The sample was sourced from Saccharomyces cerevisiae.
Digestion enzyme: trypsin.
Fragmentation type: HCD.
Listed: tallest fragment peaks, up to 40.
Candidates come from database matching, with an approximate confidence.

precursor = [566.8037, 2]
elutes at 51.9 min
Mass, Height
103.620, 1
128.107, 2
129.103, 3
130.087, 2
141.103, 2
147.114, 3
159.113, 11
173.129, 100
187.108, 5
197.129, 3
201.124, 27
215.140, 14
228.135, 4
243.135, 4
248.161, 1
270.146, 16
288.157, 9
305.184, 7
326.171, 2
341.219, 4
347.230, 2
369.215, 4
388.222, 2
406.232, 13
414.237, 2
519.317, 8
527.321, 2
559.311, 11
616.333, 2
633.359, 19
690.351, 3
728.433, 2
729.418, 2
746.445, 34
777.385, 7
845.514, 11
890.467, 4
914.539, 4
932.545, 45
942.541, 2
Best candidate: EILSMPDLSK (0.90)
Mods: none
Molecular formula: C49H85N11O17S
Monoisotopic mass: 1131.5846 Da
Backbone bonds with an ion: 6 of 9
Protein match: Succinate dehydrogenase assembly factor 2, mitochondrial (SDH5, Q08230)
Location: 151-160
Measured neutral mass: 1131.593 Da
Peak annotations:
129.103 y1-H2O
130.087 y1-NH3
147.114 y1
215.140 a2
243.135 b2
347.230 y3
559.311 y5
690.351 y6
777.385 y7
890.467 y8
Likely interfering peptide: SLSVLNLTGTK (2+, m/z 566.83): b2 201.124, y2 248.161, b3 288.157, y3 305.184, y4 406.232, y5 519.317, y6 633.359, y7 746.445, y8 845.514, y9 932.545